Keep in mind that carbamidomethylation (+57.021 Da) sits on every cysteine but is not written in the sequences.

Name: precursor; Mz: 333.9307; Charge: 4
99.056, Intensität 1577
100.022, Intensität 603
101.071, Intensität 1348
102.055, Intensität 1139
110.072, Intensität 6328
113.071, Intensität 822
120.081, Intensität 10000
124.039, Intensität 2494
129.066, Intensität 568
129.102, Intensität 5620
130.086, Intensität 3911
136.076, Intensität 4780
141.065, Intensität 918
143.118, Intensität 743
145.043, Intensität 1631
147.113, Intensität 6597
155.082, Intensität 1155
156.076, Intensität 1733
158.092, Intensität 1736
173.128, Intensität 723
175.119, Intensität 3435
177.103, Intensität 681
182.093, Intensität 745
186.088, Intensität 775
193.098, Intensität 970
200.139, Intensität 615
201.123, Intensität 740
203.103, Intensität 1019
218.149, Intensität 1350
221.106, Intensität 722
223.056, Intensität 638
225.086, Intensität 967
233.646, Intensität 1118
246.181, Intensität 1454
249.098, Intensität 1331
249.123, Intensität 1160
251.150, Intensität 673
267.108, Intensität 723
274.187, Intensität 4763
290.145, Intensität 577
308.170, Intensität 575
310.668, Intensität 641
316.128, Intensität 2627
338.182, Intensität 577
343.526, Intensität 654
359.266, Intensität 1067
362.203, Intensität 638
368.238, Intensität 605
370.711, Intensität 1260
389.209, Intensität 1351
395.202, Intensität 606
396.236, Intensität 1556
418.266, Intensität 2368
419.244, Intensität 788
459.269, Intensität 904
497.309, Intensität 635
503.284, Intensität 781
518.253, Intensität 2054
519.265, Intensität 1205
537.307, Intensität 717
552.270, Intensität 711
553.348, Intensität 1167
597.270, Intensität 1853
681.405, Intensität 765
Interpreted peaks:
147.113 y1
246.181 y2
359.266 y3
553.348 y5
681.405 y6
459.269 y8(2+)
186.088 b2
129.102 y1-H2O
130.086 y1-NH3
158.092 a2
308.170 internal GHL
101.071 imm Q
102.055 imm E
110.072 imm H
Candidates, best first: {"NATEHVQGHLVK": "very high, 99%"}
Modifications: none
Calculated mass: 1331.6946 Da
Precursor error: -0.7 ppm
Explained intensity: 32%
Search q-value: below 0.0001
Source protein: Beta-adrenergic receptor kinase 1 (Grk2, Q99MK8)

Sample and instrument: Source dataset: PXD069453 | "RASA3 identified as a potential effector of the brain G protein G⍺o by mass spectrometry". The sample under study is from Mus musculus. Sample details: material: whole brain lysate immunoprecipitate; treatment: anti-Gαo IP, GTPγS; dose: 100 µM nucleotide; extract: gel plug in-gel tryptic digest. Protease: trypsin. MS used: Q Exactive Plus.